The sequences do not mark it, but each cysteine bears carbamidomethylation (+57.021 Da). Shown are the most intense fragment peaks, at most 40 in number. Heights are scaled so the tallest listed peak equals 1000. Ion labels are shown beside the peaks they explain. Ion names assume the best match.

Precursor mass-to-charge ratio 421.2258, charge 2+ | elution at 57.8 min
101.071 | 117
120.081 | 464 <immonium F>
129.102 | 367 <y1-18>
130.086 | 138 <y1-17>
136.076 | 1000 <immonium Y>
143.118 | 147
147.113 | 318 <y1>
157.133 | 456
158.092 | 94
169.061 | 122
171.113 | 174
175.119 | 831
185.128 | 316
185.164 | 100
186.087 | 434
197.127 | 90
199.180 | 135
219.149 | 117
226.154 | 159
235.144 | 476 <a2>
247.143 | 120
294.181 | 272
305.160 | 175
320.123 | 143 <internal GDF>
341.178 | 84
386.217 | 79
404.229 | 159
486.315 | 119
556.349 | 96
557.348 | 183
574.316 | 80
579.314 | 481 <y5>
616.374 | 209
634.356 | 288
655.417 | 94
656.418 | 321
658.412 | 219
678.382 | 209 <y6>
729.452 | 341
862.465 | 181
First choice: YVGDFIK (95%)
Elemental formula: C41H60N8O11
Monoisotopic mass: 840.4382 Da
Share of listed intensity explained: 36%
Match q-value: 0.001

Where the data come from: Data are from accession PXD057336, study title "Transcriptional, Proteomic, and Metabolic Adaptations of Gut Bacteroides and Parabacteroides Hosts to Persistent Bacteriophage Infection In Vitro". Protein cleavage by trypsin. The instrument was Orbitrap Exploris 480, and the fragmentation method was HCD.